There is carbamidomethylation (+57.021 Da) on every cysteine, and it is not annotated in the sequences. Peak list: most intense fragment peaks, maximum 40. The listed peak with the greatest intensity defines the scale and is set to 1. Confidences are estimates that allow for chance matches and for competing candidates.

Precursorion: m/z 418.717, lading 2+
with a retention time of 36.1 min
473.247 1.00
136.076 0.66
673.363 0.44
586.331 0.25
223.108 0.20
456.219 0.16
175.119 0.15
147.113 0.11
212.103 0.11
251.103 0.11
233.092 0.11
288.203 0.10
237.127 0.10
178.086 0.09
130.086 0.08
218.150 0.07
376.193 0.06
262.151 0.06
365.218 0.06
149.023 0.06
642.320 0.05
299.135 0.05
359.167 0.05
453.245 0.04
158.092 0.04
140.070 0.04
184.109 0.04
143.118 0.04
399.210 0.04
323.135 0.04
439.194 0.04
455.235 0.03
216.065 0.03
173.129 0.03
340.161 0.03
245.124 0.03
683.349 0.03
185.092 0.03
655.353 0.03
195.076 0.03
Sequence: YSLPNSR (99%)
Modified residues: none; Formula: C36H57N11O12; Monoisotopic mass: 835.4188 Da; Matched intensity: 78%; Backbone bonds with an ion: 6 of 6; Taxon: Cajanus cajan; Observed mass: 835.419 Da
Matched peaks:
473.247 y4
136.076 immonium Y
673.363 y6
586.331 y5
223.108 a2
456.219 y4-NH3
175.119 y1
212.103 internal PN
251.103 b2
233.092 b2-H2O
237.127 y4²⁺
376.193 y3
262.151 y2
299.135 internal PNS
359.167 y3-NH3
158.092 y1-NH3
184.109 internal PN-CO
455.235 y4-H2O
245.124 y2-NH3
655.353 y6-H2O

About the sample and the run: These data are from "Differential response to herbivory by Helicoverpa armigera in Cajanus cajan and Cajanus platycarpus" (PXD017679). Taxonomy: Cajanus cajan. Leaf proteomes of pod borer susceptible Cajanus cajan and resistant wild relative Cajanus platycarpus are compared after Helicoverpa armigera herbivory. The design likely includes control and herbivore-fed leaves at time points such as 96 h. Sample conditions: material: leaf. Digestion was done with trypsin. Note that the instrument was Q Exactive HF.